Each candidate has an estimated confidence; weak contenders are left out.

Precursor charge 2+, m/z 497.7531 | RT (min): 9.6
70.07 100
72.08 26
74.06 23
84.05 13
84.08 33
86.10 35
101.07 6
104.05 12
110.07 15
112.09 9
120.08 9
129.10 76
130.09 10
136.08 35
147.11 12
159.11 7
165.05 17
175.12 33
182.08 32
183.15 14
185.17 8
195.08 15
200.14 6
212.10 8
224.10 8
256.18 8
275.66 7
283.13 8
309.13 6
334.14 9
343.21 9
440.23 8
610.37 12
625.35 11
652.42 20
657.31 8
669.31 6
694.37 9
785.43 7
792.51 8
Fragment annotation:
ion	m/z
P immonium	70.07
V immonium	72.08
T immonium	74.06
R-NH3 immonium	112.09
Y immonium	136.08
y1	182.08
b2	256.18
b5-H2O++	275.66
y2	283.13
b6	625.35
b7-H2O	694.37
Top hit: RVPNTGSTY 0.65

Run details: The specimen is from Nitrospira moscoviensis. Sample details: strain: M-1; genome: NZ_CP011801.1; material: cells; medium: NOB mineral salts medium with nitrite; setting: membrane bioreactor, steady state; extract: membrane protein fraction (DDM solubilised). Protein digestion was performed with trypsin. Analysis was carried out on Q Exactive.